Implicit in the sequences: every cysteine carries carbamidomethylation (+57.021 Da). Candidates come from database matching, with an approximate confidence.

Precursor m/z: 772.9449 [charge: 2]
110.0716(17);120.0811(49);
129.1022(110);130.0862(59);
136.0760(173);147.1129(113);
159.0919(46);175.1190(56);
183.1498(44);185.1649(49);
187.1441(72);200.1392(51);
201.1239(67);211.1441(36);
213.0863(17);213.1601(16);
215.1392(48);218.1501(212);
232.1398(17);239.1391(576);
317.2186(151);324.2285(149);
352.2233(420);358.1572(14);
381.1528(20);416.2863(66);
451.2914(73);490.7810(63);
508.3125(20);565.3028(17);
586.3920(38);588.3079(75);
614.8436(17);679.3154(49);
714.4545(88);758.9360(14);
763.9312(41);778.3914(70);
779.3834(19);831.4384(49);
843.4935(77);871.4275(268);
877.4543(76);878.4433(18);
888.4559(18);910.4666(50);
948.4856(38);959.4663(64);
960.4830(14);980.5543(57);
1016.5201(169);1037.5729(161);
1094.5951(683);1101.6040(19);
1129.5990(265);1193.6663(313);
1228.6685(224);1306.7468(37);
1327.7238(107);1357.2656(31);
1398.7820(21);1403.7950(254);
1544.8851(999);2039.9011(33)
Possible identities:
  (fo)-LPLVGGHEGAGIVVAK, probability 0.80
Matched peaks: 1544.8851 prec+, 1094.5951 y12+, 239.1391 b2+, 352.2233 b3+, 1193.6663 y13+, 1129.5990 b12+, 1403.7950 y15+, 1228.6685 b13+, 218.1501 y2+, 1016.5201 b11+, 1037.5729 y11+, 317.2186 y3+, 324.2285 a3+, 147.1129 y1+, 129.1022 y1-H2O+, 714.4545 y8+, 843.4935 y9+, 451.2914 b4+, 201.1239 y2-NH3+, 416.2863 y4+, 490.7810 y10++, 130.0862 y1-NH3+, 980.5543 y10+, 200.1392 y2-H2O+, 185.1649 internal LV-CO, 831.4384 b8+, 763.9312 prec-H2O++, 586.3920 y6+, 1306.7468 y14+, 211.1441 a2+, 1398.7820 b15+, 381.1528 internal GGHE, 508.3125 b5+, 1101.6040 a12+, 888.4559 b9+, 614.8436 b13++, 110.0716 Imm-H, 565.3028 b12++, 213.1601 internal LV

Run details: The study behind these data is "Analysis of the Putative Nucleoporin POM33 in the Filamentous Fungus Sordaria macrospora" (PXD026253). Species of origin: Sordaria macrospora. Sample conditions: material: mycelium; medium: biomalt maize medium (BMM), liquid; time: 3 days growth; extract: anti-TagRFP-T pulldown, in-gel tryptic digest. The enzyme used for digestion was trypsin. The instrument was Q Exactive HF. These are deconvoluted peaks, so an ion of higher charge, the precursor included, can appear at its 1+ m/z.